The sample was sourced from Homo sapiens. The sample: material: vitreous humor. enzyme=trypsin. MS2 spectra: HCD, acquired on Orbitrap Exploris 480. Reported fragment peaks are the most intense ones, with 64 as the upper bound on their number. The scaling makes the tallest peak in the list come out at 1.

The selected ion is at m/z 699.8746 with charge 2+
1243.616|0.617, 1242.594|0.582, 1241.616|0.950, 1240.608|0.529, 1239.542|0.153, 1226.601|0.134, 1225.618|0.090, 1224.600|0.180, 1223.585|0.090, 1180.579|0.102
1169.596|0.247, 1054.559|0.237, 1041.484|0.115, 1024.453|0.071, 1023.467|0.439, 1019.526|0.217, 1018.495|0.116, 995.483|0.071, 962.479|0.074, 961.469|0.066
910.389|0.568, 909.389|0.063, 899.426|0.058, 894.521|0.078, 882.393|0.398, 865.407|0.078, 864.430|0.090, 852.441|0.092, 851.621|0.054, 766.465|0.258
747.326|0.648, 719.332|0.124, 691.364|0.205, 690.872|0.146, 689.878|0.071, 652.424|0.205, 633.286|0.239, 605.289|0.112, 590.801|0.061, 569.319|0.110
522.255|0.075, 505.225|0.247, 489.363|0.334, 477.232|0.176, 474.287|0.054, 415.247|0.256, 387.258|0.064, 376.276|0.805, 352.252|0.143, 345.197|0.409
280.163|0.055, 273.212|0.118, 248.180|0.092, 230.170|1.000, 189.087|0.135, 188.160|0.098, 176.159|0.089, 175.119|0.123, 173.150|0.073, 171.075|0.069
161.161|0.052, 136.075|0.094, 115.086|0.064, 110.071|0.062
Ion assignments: 136.075 -> imm(Y) | 230.170 -> tag ion | 345.197 -> b1 | 376.276 -> y1 | 477.232 -> a2 | 489.363 -> y2 | 505.225 -> b2 | 605.289 -> a3 | 633.286 -> b3 | 652.424 -> y3 | 690.872 -> precursor-H2O++ | 691.364 -> precursor-NH3++ | 719.332 -> a4 | 747.326 -> b4 | 766.465 -> y4 | 882.393 -> a5 | 894.521 -> y5 | 910.389 -> b5 | 995.483 -> a6 | 1023.467 -> b6 | 1054.559 -> y6
Leading candidate: (+229.16)-DC(+57.02)QNYIK(+229.16) (confidence 99%)
PTMs: a TMT 6/10/11-plex tag on the N-terminus, carbamidomethylation on C2 and a TMT 6/10/11-plex tag on K7 | Formula: C55[13C]8H101N13[15N]2O18S | Monoisotopic mass: 1397.7379 Da | Protein: Semaphorin-4B (SEMA4B, Q9NPR2) | Neutral mass: 1397.735 Da | Order not fixed by the main ion series: none